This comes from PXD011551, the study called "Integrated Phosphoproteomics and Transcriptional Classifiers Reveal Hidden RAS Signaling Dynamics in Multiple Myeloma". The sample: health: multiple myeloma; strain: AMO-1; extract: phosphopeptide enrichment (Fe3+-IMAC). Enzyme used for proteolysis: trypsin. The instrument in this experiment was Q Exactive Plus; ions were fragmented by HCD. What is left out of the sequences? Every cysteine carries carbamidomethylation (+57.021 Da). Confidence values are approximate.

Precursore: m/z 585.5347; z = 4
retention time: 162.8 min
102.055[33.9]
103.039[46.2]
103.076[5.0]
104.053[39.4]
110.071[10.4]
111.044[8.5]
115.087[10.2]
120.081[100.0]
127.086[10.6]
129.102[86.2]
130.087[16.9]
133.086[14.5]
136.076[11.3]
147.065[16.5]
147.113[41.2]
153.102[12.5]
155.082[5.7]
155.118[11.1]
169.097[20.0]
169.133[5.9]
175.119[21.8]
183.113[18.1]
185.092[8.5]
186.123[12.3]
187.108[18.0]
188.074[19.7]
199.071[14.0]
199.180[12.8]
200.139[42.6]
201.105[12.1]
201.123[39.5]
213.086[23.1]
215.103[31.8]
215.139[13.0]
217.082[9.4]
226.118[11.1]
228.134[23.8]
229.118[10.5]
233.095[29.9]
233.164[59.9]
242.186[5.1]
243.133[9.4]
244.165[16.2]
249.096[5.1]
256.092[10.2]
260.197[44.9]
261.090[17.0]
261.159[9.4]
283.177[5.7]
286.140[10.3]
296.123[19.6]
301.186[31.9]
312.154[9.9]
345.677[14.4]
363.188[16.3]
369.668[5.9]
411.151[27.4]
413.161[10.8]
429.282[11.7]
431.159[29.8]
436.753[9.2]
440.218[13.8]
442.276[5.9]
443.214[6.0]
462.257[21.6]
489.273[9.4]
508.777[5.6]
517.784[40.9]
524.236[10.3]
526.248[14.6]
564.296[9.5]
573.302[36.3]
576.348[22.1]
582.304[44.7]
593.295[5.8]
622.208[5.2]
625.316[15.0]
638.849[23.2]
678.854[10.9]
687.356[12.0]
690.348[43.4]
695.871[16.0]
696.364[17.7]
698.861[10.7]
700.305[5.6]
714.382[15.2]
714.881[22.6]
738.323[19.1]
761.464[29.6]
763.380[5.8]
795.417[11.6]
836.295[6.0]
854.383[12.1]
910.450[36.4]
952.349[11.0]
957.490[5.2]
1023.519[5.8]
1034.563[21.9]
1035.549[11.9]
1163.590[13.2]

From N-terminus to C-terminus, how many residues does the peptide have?
The peptide is 21 residues long.

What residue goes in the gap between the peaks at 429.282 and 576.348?
Measured gap 147.066 versus residue mass 147.068: a match to phenylalanine (F).

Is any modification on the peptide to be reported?
Yes, this peptide carries phosphorylation on T5.

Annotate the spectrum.
147.113  y1 +K
244.165  y2 +P
301.186  y3 +G
429.282  y4 +K
576.348  y5 +F
761.464  y7 +GK
489.273  y9++ +SE
1034.563  y10 +G
517.784  y10++
1163.590  y11 +E
582.304  y11++
638.849  y12++ +I
695.871  y13++ +N
215.103  b2 +VD
443.214  b4 +ID
129.102  y1-H2O
130.087  y1-NH3
283.177  y3-H2O
436.753  y8-H2O++
508.777  y10-H2O++
573.302  y11-H2O++
687.356  y13-NH3++
957.490  y18-H3PO4++
526.248  b5-H3PO4
738.323  b7-H3PO4
187.108  a2
102.055  imm E
120.081  imm F

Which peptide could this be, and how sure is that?
VDIDT(ph)PDINIEGSEGKFKGPK (prob. 99%)

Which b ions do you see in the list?
b2 and b4.

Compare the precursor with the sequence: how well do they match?
The calculated value is m/z 585.5346, and the resulting error is +0.1 ppm.

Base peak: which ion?
m/z 120.081 is labelled imm F, which refers to the immonium ion of phenylalanine.

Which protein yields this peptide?
Neuroblast differentiation-associated protein AHNAK (AHNAK, Q09666), residues 3712 to 3732.